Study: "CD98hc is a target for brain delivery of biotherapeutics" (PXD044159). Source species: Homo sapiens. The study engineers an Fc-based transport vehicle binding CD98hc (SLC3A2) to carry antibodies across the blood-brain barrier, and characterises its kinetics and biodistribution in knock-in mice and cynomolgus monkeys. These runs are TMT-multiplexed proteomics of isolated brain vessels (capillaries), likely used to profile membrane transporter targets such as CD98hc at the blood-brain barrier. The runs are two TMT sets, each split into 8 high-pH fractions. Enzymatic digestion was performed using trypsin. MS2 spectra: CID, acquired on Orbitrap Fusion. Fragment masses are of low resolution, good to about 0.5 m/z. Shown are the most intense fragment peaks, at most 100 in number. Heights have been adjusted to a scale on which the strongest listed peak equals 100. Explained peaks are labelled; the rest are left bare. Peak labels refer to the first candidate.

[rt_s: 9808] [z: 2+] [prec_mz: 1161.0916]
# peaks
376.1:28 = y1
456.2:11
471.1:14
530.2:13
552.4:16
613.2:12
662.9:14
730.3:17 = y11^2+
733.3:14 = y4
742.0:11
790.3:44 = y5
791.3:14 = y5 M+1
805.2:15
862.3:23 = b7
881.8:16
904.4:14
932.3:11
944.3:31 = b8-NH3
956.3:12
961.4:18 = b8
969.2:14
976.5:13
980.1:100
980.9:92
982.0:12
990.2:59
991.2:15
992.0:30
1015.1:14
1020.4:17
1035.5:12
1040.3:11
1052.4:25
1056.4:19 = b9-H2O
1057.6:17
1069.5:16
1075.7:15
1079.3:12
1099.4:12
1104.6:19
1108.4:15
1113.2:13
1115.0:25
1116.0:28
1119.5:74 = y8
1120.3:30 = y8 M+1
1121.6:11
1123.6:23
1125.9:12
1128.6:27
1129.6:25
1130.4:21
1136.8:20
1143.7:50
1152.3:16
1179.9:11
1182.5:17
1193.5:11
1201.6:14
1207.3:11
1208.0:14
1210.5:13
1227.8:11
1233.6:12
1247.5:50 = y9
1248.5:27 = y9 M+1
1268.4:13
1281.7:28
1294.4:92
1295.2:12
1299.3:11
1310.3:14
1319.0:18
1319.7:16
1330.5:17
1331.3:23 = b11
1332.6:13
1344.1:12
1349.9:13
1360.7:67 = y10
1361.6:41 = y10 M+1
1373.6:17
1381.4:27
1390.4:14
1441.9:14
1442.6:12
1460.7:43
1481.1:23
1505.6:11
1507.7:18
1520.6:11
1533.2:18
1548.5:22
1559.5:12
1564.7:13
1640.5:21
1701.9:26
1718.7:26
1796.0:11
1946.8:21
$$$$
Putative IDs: {"ETDQM(+15.99)LQVLQESLGELDK(+229.16)": "80%"}